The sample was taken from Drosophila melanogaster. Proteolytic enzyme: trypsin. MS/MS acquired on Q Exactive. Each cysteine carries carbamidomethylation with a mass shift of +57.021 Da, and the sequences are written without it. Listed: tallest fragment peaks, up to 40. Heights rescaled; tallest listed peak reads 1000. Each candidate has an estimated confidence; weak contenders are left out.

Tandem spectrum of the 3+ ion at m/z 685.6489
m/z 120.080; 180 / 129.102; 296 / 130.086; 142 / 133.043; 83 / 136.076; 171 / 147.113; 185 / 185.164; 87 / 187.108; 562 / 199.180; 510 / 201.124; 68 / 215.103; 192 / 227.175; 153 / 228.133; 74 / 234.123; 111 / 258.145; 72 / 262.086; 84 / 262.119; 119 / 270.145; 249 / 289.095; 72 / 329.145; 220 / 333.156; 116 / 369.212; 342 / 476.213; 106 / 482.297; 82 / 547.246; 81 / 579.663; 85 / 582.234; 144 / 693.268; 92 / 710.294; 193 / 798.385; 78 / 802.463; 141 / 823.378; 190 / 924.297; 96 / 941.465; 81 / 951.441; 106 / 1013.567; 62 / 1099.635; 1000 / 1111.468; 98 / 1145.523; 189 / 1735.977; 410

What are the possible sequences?
DVNFAVANLCQLQM[Oxidation]CQK
Match confidence: 0.90

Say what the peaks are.
120.080 imm. F, 129.102 y1-H2O, 130.086 y1-NH3, 133.043 imm. C(cam), 147.113 y1, 187.108 a2, 215.103 b2, 258.145 y2-NH3, 329.145 b3, 333.156 internal NFA, 476.213 b4, 547.246 b5, 582.234 y4, 693.268 y5-NH3, 710.294 y5, 823.378 y6, 951.441 y7, 1111.468 y8

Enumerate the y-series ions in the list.
y1, y4, y5, y6, y7 and y8.

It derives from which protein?
Prominin-like protein (promL, P82295), residues 352 to 368 (shared; other genes: 1).